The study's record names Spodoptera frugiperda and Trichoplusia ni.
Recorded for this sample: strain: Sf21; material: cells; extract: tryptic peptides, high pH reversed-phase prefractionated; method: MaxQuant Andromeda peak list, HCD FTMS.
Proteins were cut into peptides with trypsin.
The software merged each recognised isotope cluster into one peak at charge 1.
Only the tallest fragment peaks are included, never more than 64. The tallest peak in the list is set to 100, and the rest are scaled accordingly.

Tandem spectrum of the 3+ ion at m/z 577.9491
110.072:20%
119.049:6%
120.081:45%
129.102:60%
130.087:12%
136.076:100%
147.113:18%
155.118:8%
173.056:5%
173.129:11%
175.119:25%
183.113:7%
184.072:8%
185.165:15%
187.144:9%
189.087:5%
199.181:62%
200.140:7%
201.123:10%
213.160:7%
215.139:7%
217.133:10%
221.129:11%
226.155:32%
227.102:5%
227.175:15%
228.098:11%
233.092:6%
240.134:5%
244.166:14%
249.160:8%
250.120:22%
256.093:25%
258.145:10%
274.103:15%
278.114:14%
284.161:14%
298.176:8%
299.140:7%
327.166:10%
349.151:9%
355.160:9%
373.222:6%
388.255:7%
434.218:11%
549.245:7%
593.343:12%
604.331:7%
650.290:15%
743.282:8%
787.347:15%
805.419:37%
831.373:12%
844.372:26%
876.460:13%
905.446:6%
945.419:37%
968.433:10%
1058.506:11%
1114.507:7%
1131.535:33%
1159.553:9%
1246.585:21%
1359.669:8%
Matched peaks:
m/z 175.12: y1
m/z 434.22: y3
m/z 549.25: y4
m/z 650.29: y5
m/z 787.35: y6
m/z 844.37: y7
m/z 945.42: y8
m/z 1058.51: y9
m/z 1159.55: y10
m/z 1246.59: y11
m/z 1359.67: y12
m/z 173.06: b2
m/z 274.10: b3
m/z 256.09: b3-H2O
m/z 355.16: b4-H2O
m/z 240.13: internal GTV-H2O
m/z 258.15: internal GTV
m/z 110.07: H immonium
Sequence: DGTVISTLTGHTDC[+57.0215]VR 0.99
Chemical formula: C70H118N22O27S; Matched intensity: 27%; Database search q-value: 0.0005; Observed mass: 1730.825 Da; Order not shown by the fragments: D1-G2, C14-V15